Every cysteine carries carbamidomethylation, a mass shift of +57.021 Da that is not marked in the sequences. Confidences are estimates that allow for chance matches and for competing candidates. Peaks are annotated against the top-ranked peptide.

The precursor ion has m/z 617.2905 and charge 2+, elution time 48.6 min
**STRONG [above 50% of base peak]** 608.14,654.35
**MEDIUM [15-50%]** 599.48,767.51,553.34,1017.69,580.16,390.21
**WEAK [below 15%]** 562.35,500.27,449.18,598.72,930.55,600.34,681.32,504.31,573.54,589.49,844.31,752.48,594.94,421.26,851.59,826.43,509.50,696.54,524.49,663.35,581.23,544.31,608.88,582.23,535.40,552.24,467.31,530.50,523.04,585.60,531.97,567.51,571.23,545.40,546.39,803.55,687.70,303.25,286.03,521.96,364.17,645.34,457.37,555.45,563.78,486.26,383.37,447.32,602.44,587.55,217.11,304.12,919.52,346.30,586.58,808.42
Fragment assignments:
* 217.11 = b2
* 303.25 = y2
* 390.21 = y3
* 449.18 = b4-H2O
* 467.31 = b4
* 500.27 = y8-H2O(2+)
* 553.34 = y4
* 562.35 = b5-H2O
* 580.16 = b5
* 581.23 = b5 iso1
* 608.14 = p-H2O(2+)
* 654.35 = y5
* 663.35 = b6-H2O
* 681.32 = b6
* 767.51 = y6
* 826.43 = b7-H2O
* 844.31 = b7
* 930.55 = y7
* 1017.69 = y8
ID: TDSYLTYSQR (very high, 99%)
PTMs: none
Formula: C53H80N14O20
Precursor error: -0.7 ppm
Matched intensity: 58%
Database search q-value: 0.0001
Protein: Plipastatin synthase subunit B (ppsB, P39846)
Residues: 2258-2267
Precursor neutral mass: 1232.566 Da
Residues whose order the peaks leave open: T1-D2, Q9-R10

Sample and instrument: Sampled organism(s): Bacillus subtilis subsp. subtilis str. 168. Sample conditions: strain: 168 trp+; material: cells; extract: trypsin digest; method: LTQ Orbitrap Elite, CID. Proteolytic enzyme: trypsin. Fragmentation was carried out by CID. Expect fragment mass errors of up to 0.5 m/z.